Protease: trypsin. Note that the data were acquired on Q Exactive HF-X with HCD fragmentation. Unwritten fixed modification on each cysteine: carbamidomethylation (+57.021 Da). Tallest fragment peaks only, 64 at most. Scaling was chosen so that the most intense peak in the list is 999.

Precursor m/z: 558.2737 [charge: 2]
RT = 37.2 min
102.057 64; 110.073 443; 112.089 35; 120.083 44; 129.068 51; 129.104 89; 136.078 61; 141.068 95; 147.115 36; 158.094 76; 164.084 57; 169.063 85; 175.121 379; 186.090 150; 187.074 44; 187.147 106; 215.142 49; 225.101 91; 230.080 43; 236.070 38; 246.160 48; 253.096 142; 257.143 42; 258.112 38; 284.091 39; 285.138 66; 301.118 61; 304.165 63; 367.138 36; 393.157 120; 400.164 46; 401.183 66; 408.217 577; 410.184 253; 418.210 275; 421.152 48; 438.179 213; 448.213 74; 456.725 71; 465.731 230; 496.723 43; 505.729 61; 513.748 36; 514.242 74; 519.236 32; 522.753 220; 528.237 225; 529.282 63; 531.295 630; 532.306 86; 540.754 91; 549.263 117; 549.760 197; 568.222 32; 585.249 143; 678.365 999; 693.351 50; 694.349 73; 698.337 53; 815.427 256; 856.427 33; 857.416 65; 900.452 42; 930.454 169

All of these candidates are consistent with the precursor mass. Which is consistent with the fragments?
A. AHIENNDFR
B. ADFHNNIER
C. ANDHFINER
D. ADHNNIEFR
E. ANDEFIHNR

Best fit: C
Per candidate, the matched b and y ions number 2 for A, 6 for B, 15 for C, 5 for D and 8 for E.

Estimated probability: 99%
Peaks accounted for:
immonium E 102.057
immonium H 110.073
immonium R-NH3 112.089
immonium F 120.083
a2 158.094
b2-NH3 169.063
y1 175.121
b2 186.090
internal DH-CO 225.101
internal ND 230.080
internal DH 253.096
y4-H2O^2+ 257.143
b3-NH3 284.091
internal HF 285.138
b3 301.118
y2 304.165
internal NDH 367.138
internal DHF 400.164
y3-NH3 401.183
y6^2+ 408.217
a4 410.184
y3 418.210
b4-NH3 421.152
b4 438.179
y7-H2O^2+ 456.725
y7^2+ 465.731
y8-H2O^2+ 513.748
y8-NH3^2+ 514.242
y8^2+ 522.753
y4 531.295
precursor-H2O^2+ 549.263
precursor-NH3^2+ 549.760
b5-NH3 568.222
b5 585.249
y5 678.365
b6 698.337
y6 815.427
y7 930.454